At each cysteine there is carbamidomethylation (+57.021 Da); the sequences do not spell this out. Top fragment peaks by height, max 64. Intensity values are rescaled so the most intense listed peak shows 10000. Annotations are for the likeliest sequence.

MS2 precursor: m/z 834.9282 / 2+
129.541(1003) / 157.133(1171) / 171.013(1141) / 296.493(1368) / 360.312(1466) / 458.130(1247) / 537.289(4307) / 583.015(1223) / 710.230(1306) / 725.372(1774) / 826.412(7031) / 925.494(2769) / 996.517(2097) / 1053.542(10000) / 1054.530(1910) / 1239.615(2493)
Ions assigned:
y5: 537.289
y7 +ST: 725.372
y8 +T: 826.412
y9 +V: 925.494
y10 +A: 996.517
y11 +G: 1053.542
y12 +W: 1239.615
a2: 157.133
Candidate sequences:
  ALASSWGAVTSTPHAGR (confidence 90%)
Modified residues: none
Formula: C72H113N23O23
Calculated mass: 1667.8380 Da
Precursor mass error: +2.3 ppm
Share of listed intensity explained: 75%
Backbone bonds with an ion: 7 of 16
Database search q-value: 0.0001
Measured neutral mass: 1667.842 Da

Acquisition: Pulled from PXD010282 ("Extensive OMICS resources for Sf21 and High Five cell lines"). Organisms in this study: Spodoptera frugiperda and Trichoplusia ni. Sample details: strain: High Five; material: cells; extract: tryptic peptides, high pH reversed-phase prefractionated; method: MaxQuant Andromeda peak list, HCD FTMS. Enzyme: trypsin. Fragment peaks have been charge-reduced to 1+ wherever their charge could be determined.